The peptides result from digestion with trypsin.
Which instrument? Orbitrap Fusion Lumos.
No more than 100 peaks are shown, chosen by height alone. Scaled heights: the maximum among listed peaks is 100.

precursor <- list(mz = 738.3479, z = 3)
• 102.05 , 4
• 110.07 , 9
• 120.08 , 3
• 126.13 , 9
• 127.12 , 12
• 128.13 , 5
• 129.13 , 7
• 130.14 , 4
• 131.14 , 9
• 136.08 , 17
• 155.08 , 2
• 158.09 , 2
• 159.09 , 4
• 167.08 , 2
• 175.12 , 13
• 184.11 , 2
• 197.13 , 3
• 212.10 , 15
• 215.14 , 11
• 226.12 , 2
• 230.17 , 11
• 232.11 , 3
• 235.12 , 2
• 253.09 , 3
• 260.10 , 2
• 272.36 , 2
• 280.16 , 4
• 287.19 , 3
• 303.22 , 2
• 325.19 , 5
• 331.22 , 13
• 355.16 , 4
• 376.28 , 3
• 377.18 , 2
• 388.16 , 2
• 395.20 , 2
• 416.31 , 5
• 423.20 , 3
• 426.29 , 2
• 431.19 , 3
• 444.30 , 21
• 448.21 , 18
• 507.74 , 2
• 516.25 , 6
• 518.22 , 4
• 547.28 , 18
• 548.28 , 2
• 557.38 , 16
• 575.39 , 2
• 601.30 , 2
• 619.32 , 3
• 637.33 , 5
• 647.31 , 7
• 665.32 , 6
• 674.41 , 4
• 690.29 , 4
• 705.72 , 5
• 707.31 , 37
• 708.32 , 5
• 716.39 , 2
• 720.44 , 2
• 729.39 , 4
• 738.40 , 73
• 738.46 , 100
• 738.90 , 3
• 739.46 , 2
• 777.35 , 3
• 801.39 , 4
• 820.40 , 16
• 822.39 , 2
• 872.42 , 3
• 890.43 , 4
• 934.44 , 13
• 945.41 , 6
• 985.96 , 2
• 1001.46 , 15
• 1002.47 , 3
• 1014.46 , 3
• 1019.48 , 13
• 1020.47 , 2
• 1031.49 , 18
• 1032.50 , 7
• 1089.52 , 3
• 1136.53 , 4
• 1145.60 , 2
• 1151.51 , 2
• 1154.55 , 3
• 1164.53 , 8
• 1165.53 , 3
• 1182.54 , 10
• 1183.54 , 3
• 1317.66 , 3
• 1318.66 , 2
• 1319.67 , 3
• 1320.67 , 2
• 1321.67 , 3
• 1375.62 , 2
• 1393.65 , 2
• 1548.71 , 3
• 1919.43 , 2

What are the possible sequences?
ELGLDHPGAEYPNIC[Carbamidomethyl]VGTDR - confident, 99%

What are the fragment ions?
102.05 a1 | 110.07 H immonium | 126.13 reporter | 127.12 reporter | 128.13 reporter | 129.13 reporter | 130.14 reporter | 131.14 reporter | 136.08 Y immonium | 155.08 int(PG) | 158.09 y1-NH3 | 175.12 y1 | 184.11 int(PN-CO) | 212.10 int(PN) | 215.14 a2 | 226.12 int(PGA) | 232.11 int(C[Carbamidomethyl]V-CO) | 235.12 int(HP) | 253.09 int(DH) | 260.10 int(C[Carbamidomethyl]V) | 325.19 int(PNI) | 355.16 int(PGAE) | 388.16 int(NIC[Carbamidomethyl]) | 423.20 int(GLDH) | 431.19 y4-NH3 | 448.21 y4 | 507.74 y9-NH3 2+ | 516.25 y9 2+ | 518.22 int(PGAEY) | 547.28 y5 | 548.28 y5 M+1 | 637.33 a6 | 647.31 b6-H2O | 665.32 b6 | 690.29 y6-NH3 | 707.31 y6 | 708.32 y6 M+1 | 801.39 b8-H2O | 820.40 y7 | 872.42 b9-H2O | 890.43 b9 | 934.44 y8 | 985.96 y18 2+ | 1001.46 b10-H2O | 1002.47 b10-H2O M+1 | 1014.46 y9-NH3 | 1019.48 b10 | 1020.47 b10 M+1 | 1031.49 y9 | 1032.50 y9 M+1 | 1154.55 a11 | 1164.53 b11-H2O | 1165.53 b11-H2O M+1 | 1182.54 b11 | 1183.54 b11 M+1 | 1375.62 b13-H2O | 1548.71 y14

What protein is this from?
Uridine phosphorylase 1 (UPP1, A0ABI7XSI2), residues 114 to 133.

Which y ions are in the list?
y1, y4, y5, y6, y7, y8, y9, y14 and y18.

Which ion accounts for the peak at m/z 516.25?
At m/z 516.25 the ion is y9 2+, which denotes the last 9 residues (PNICVGTDR), charge 2+.

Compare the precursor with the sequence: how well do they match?
The computed m/z is 738.3479; the error is therefore 0.0 ppm.